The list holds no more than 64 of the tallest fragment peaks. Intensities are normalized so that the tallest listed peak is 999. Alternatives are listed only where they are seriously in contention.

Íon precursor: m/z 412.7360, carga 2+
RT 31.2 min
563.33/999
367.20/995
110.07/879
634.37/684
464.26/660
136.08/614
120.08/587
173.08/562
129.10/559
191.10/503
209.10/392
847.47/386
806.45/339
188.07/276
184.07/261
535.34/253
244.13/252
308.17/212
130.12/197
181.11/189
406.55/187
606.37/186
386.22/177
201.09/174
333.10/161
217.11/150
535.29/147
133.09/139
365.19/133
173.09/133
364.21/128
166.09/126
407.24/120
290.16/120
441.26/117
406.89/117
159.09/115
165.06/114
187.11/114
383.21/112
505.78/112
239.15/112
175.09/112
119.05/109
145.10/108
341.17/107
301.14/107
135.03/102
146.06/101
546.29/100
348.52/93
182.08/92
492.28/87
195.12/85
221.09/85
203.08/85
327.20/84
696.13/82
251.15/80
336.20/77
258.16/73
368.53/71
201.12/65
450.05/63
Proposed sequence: HAVVGVATA [99%]
Modified residues: none
Molecular formula: C36H61N11O11
Monoisotopic mass: 823.4552 Da
Mass error: +2.7 ppm
Bond coverage: 6 of 8
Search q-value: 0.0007
Precursor neutral mass: 823.457 Da
Order taken from the database: H1-A2, T8-A9
Fragment matches:
- 110.07: H immonium
- 173.09: y2-H2O+
- 181.11: a2+
- 191.10: y2+
- 209.10: b2+
- 244.13: y3-H2O+
- 290.16: b3-H2O+
- 308.17: b3+
- 327.20: internal-AVVG
- 407.24: b4+
- 464.26: b5+
- 535.34: a6+
- 563.33: b6+
- 606.37: a7+
- 634.37: b7+

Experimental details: This sample is of Homo sapiens origin. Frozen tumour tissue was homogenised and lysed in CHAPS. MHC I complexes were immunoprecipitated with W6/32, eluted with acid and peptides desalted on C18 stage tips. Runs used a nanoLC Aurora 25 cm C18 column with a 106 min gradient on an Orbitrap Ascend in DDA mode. The sample: material: primary tumor tissue (colon); clinical group: colorectal adenocarcinoma; extract: HLA class I peptides (W6/32 immunoprecipitation). The peptides went into the measurement without being digested by a protease. The mass spectrometer used for acquisition was Orbitrap Ascend.